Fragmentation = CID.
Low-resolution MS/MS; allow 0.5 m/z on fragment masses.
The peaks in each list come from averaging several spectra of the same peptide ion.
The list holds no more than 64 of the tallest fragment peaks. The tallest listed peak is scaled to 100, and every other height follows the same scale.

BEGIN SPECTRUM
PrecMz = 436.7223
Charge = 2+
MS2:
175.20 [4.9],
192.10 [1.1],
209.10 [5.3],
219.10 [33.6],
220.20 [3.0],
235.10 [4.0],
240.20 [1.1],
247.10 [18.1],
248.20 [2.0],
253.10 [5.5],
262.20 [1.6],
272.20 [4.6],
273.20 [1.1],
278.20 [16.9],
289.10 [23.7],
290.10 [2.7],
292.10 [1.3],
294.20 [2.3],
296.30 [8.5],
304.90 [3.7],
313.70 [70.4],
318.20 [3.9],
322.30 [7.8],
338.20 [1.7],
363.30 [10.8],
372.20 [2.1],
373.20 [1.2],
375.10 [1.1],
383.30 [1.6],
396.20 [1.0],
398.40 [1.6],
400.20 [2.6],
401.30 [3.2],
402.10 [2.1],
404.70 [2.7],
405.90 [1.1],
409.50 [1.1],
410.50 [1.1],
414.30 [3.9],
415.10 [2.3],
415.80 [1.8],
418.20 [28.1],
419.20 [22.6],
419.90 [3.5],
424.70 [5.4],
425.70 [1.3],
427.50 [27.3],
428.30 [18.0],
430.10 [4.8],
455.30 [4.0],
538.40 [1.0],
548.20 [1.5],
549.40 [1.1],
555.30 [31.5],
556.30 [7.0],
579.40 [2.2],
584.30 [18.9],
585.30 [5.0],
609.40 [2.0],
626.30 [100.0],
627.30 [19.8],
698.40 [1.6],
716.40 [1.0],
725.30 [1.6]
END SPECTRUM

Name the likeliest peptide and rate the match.
#1 FVAHENR | 99%

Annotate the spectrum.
[(626.30, "y5"), (313.70, "y5++"), (219.10, "a2"), (555.30, "y4"), (418.20, "y3"), (427.50, "parent-H2O++"), (289.10, "y2"), (627.30, "y5 iso1"), (584.30, "b5"), (247.10, "b2"), (278.20, "y4++"), (363.30, "y6++"), (585.30, "b5 iso1"), (175.20, "y1"), (272.20, "y2-NH3"), (455.30, "b4"), (318.20, "b3"), (400.20, "y3-H2O")]

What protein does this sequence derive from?
Branched-chain-amino-acid aminotransferase, mitochondrial (eca39, O14370), residues 179 to 185.